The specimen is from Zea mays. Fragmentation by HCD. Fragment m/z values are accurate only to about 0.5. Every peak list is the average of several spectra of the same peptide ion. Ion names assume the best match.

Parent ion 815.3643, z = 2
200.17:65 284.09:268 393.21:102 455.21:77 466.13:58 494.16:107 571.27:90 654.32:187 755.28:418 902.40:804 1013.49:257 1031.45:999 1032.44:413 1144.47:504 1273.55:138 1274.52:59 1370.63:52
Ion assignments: {"393.21": "y3+", "494.16": "y4+", "654.32": "y5+", "755.28": "y6+", "902.40": "y7+", "1031.45": "y8+", "1144.47": "y9+", "1273.55": "y10+", "1370.63": "y11+", "1013.49": "y8-H2O+", "571.27": "a6+", "1032.44": "y8+ 13C", "1274.52": "y10+ 13C"}
Candidate: DSGPELEFTC[Carbamidomethyl]TAFR
How sure: high
Also possible: n/a
Chemical formula: C70H104N18O25S | Calculated mass: 1628.7141 Da | Cleavages seen: 9 of 13